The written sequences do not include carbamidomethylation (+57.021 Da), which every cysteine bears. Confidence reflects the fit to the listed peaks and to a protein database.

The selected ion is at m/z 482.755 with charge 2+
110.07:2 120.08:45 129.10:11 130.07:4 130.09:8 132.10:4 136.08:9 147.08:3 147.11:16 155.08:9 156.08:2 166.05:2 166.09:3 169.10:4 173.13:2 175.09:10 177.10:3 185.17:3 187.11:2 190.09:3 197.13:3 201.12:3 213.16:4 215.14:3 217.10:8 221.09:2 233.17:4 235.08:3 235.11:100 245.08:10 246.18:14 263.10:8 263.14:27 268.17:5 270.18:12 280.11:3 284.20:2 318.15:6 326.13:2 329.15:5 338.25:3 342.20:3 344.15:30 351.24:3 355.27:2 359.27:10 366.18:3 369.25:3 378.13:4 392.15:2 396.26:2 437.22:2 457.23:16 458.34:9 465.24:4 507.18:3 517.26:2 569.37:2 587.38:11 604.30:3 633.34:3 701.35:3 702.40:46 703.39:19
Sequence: DFDEVLVK
Assignment confidence: very high, 99%
Next best: none found
Mods: none
Chemical formula: C44H69N9O15
Calculated mass: 963.4913 Da
Matched intensity: 64%
Cleavages seen: 6 of 7
Protein: Heat shock 70 kDa protein 4a (hspa4a, Q7ZU46)
Protein positions: 235-242
Organism: Danio rerio
Peaks accounted for: 120.08 imm. F, 129.10 y1-H2O, 130.09 y1-NH3, 147.11 y1, 185.17 VL-CO internal, 213.16 VL internal, 235.11 a2, 245.08 DE internal, 246.18 y2, 263.10 b2, 326.13 DEV-H2O internal, 342.20 EVL internal, 344.15 DEV internal, 359.27 y3, 378.13 b3, 392.15 FDE internal, 457.23 DEVL internal, 458.34 y4, 507.18 b4, 569.37 y5-H2O, 587.38 y5, 702.40 y6

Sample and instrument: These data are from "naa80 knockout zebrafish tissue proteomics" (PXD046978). Sampled organism(s): Danio rerio. The digest was prepared with trypsin. Measured on Orbitrap Exploris 480 (HCD).